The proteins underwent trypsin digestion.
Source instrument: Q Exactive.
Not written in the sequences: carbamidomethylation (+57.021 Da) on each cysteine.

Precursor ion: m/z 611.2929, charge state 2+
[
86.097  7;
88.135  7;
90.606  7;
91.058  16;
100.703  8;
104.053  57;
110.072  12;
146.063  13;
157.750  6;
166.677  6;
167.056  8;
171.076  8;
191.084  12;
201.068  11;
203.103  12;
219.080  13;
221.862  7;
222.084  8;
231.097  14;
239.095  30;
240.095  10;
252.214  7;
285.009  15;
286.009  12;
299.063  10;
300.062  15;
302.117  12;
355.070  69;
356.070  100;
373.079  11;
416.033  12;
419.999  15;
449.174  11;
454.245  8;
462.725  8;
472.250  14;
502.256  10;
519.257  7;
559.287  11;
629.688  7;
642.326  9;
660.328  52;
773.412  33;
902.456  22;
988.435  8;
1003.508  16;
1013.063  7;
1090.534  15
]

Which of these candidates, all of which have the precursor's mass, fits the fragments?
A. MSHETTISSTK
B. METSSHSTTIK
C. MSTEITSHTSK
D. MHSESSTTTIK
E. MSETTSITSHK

Candidate C. Matched b and y ions by option: 4 for A, 3 for B, 11 for C, 1 for D and 7 for E.

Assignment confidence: 99%
Ions assigned:
mz,ion
86.10,immonium L/I
104.05,immonium M
110.07,immonium H
191.08,a2
201.07,b2-18
203.10,internal TE-28
219.08,b2
231.10,internal TE
302.12,b3-18
449.17,b4
454.25,y4-18
472.25,y4
502.26,y9^2+
559.29,y5
642.33,y6-18
660.33,y6
773.41,y7
902.46,y8
988.44,b9
1003.51,y9
1090.53,y10